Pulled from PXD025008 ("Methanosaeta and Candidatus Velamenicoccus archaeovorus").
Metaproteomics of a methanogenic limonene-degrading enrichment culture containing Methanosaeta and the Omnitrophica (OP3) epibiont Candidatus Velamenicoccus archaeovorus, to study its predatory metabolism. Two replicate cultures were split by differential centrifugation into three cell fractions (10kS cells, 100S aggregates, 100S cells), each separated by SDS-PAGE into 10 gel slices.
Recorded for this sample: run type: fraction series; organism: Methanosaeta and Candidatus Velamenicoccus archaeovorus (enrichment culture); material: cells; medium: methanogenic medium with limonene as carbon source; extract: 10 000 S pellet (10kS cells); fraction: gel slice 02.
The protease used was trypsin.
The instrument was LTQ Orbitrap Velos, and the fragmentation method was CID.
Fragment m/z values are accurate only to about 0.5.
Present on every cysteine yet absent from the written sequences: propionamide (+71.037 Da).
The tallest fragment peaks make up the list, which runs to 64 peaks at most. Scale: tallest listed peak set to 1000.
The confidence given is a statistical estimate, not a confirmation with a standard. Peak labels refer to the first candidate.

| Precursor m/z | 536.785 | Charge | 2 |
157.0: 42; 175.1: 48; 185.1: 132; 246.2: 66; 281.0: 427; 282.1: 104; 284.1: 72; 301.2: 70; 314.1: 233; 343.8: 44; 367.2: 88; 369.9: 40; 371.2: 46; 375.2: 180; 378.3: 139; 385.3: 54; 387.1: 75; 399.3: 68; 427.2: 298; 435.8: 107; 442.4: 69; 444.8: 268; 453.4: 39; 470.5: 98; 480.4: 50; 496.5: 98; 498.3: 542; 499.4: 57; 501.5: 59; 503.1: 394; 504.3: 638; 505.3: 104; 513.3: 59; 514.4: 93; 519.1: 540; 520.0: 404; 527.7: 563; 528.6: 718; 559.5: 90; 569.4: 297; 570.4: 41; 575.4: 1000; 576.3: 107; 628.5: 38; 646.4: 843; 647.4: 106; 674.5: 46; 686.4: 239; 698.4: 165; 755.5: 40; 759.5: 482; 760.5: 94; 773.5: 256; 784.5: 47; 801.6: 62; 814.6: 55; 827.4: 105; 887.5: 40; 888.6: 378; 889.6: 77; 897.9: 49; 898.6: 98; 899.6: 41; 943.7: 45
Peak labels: 175.1: y1; 246.2: y2; 375.2: y3; 504.3: y4; 575.4: y5; 646.4: y6; 759.5: y7; 888.6: y8; 444.8: y8^2+; 501.5: y9^2+; 185.1: b2; 314.1: b3; 427.2: b4; 498.3: b5; 569.4: b6; 698.4: b7; 827.4: b8; 898.6: b9; 628.5: y6-H2O; 435.8: y8-H2O^2+; 480.4: b5-H2O; 399.3: a4; 527.7: parent-H2O^2+; 499.4: b5 13C; 505.3: y4 13C; 570.4: b6 13C; 576.3: y5 13C; 647.4: y6 13C; 760.5: y7 13C; 889.6: y8 13C; 899.6: b9 13C
First choice: ALELAAEEAR
Confidence: 0.99
Modifications: none; Bonds covered: 9 of 9; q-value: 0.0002; Precursor neutral mass: 1071.555 Da; Stretches of unproven order: none